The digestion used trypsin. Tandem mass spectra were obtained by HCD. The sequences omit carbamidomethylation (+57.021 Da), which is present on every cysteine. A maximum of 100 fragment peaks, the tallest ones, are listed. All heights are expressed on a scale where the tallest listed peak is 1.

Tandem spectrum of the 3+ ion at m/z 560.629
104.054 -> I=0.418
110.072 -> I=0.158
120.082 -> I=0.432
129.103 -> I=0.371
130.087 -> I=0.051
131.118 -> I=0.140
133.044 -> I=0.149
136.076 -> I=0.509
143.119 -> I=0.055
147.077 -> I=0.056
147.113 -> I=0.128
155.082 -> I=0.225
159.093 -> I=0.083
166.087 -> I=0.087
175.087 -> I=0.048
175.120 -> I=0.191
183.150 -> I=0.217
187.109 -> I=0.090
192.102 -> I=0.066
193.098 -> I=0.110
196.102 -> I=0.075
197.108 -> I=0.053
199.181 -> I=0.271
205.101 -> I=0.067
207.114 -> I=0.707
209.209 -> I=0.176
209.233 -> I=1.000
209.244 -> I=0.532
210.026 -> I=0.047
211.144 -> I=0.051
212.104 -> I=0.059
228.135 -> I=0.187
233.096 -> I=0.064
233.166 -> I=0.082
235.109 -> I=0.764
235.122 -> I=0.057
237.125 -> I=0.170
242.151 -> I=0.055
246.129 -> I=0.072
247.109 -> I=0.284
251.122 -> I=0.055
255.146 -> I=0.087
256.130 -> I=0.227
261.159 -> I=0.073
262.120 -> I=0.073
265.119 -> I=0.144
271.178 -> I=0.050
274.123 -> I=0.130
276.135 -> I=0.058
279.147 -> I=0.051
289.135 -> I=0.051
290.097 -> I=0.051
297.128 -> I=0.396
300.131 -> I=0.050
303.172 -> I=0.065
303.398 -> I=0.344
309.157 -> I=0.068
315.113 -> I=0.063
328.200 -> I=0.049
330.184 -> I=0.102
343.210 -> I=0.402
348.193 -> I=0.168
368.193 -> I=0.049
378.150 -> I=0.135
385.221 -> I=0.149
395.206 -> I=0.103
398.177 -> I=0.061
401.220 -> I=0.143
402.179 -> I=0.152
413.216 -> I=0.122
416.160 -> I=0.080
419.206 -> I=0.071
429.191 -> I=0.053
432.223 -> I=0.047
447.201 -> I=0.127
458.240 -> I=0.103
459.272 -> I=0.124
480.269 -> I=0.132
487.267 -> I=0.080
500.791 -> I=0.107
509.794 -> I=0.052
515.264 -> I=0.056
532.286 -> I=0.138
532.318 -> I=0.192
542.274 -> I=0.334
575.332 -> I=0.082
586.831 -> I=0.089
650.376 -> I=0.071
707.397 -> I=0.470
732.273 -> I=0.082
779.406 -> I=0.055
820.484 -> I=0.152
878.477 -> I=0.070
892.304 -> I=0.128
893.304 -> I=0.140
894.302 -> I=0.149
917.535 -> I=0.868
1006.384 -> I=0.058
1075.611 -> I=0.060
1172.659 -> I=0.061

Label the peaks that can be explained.
y9+: 917.535
b2+: 235.109
a2+: 207.114
y7+: 707.397
imm(F): 120.082
y3+: 343.210
int PGT: 256.130
y1+: 175.120
int IGG: 228.135
b3+: 348.193
imm(H): 110.072
y8+: 820.484
imm(C(cam)): 133.044
y4+: 480.269
y9++: 459.272
y10-H2O++: 500.791
b3-H2O+: 330.184
y12++: 586.831
int PIGGLH: 575.332
int CPGT: 416.160
y6+: 650.376
int CPG: 315.113
y12+: 1172.659
y11+: 1075.611
y10++: 509.794

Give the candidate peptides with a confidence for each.
SFICPGTPIGGLHPAR
Assignment confidence: high, 99%

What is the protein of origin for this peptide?
NADH dehydrogenase [ubiquinone] 1 alpha subcomplex subunit 9, mitochondrial (CG6020-RA, A0A024E3A5), residues 331 to 346 (not unique: other genes encoding it, 2).

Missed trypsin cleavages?
None were missed.

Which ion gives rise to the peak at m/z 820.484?
m/z 820.484 is identified as y8+, representing the last 8 residues (IGGLHPAR), charge 1+.